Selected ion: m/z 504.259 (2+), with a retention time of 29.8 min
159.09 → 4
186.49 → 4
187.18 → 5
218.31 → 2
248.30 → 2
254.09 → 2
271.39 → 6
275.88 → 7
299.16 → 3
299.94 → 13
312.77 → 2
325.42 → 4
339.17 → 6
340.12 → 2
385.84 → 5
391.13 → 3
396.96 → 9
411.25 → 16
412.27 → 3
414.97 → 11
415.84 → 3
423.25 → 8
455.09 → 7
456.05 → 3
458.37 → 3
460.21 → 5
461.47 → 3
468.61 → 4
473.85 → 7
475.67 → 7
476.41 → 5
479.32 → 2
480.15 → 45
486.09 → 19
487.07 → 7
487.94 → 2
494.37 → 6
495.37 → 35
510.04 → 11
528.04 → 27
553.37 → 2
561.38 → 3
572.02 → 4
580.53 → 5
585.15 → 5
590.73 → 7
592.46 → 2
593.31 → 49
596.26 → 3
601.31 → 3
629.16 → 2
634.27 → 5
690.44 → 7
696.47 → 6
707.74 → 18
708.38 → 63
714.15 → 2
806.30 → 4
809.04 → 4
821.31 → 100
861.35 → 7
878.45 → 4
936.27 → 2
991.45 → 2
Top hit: ADIDLGFEK - near certain
Modifications: none; Bond coverage: 7 of 8; From protein: Flotillin-like protein FloA (floA, A0A2T5IAC3); Taxon: Trichococcus patagoniensis; Precursor neutral mass: 1006.503 Da; Order not shown by the fragments: F7-E8
Labelled peaks:
- 423.25: y3
- 480.15: y4
- 593.31: y5
- 708.38: y6
- 821.31: y7
- 411.25: y7^2+
- 936.27: y8
- 299.94: b3
- 414.97: b4
- 528.04: b5
- 585.15: b6
- 861.35: b8
- 396.96: b4-H2O
- 510.04: b5-H2O
- 714.15: b7-H2O
- 159.09: a2
- 495.37: precursor-H2O^2+
- 415.84: b4 M+1

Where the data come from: The sample was sourced from Trichococcus patagoniensis. Experimental condition: strain: DSM 18806T; material: cells; treatment: growth at 30 °C; extract: French press lysate, in-gel tryptic digest; fraction: gel slice c. Cleaved with trypsin. How were the spectra acquired? On LTQ Orbitrap, using CID. MS2 resolution: low (0.5 m/z tolerance).